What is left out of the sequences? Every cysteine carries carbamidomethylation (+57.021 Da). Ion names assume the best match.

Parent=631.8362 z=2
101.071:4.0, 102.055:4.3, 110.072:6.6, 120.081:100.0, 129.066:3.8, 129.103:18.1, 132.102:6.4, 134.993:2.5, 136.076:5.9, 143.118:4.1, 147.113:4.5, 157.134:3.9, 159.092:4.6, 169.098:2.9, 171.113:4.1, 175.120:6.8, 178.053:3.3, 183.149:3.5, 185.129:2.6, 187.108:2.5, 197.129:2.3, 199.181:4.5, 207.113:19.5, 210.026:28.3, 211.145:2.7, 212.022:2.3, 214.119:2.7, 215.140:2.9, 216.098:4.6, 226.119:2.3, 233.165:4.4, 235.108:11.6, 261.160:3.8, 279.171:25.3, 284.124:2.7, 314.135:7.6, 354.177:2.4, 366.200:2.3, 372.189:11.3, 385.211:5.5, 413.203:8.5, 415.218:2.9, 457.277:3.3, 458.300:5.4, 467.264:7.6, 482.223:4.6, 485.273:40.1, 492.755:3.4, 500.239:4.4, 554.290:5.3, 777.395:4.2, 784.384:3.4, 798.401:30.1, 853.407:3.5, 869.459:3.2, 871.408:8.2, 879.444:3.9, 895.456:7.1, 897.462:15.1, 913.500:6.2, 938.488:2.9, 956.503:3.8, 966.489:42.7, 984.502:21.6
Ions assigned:
y1 +L	132.10
y2 +F	279.17
y3 +S	366.20
b2 +AG	129.07
b4 +DK	372.19
b5 +I	485.27
b8 +PTD	798.40
b9 +V	897.46
b10 +S	984.50
b10(2+)	492.76
y2-18	261.16
b4-18	354.18
b5-18	467.26
b10-18	966.49
a2	101.07
a3	216.10
a5	457.28
a10	956.50
internal-VS-18	169.10
internal-IP-28	183.15
internal-VS	187.11
internal-SF-28	207.11
internal-IP	211.15
internal-SF	235.11
internal-PTD	314.14
internal-PTDV	413.20
internal-PTDVS	500.24
Imm-F	120.08
Sequence: AGDKIPTDVSFL
Certainty: 0.99
Molecular formula: C57H91N13O19; Precursor error: +1.9 ppm; Intensity explained: 68%; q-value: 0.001; Species: Acanthamoeba castellanii; Observed mass: 1261.658 Da; Residues the ladder does not order: A1-G2, D3-K4, P6-D8

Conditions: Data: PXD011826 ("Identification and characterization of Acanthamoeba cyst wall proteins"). Sample source (organism): Acanthamoeba castellanii str. Neff. Experimental condition: strain: Neff; material: purified mature cyst walls. Digestion: trypsin.